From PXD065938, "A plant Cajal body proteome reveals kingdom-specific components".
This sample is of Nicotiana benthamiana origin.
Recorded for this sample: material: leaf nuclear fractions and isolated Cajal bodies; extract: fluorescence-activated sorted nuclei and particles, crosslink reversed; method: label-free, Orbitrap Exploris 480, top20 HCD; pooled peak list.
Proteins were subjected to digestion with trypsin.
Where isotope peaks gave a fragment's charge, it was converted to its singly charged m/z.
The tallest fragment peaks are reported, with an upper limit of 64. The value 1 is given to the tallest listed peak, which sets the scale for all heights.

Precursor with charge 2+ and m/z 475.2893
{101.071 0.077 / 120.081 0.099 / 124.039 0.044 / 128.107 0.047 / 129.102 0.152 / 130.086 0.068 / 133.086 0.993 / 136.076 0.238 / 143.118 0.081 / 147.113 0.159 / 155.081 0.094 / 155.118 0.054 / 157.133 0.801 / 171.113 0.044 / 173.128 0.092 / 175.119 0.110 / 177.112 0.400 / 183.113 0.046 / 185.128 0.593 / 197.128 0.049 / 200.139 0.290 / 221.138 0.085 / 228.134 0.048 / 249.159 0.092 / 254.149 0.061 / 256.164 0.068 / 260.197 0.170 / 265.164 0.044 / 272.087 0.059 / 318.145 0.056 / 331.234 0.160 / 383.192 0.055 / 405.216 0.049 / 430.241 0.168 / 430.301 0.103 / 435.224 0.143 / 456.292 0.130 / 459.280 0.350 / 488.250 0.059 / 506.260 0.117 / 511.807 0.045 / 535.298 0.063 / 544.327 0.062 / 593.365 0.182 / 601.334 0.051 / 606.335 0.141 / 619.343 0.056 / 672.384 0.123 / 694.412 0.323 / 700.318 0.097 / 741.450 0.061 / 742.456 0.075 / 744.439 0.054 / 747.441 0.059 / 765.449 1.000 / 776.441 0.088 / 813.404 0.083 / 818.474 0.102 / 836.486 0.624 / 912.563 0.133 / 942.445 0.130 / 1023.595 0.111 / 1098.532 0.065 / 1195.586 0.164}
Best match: LAATYVALK, probability 99%
PTMs: none
Chemical formula: C45H76N10O12
Calculated mass: 948.5644 Da
Matched intensity: 50%
Bond coverage: 8 of 8
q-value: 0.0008
Order not shown by the fragments: none
Fragment assignments: 129.102 is y1-H2O, 130.086 is y1-NH3, 136.076 is Y immonium, 143.118 is internal VA-CO, 147.113 is y1, 157.133 is a2, 171.113 is internal VA, 185.128 is b2, 256.164 is b3, 260.197 is y2, 331.234 is y3, 430.301 is y4, 435.224 is internal ATYV, 593.365 is y5, 601.334 is b6-H2O, 619.343 is b6, 694.412 is y6, 747.441 is y7-H2O, 765.449 is y7, 818.474 is y8-H2O, 836.486 is y8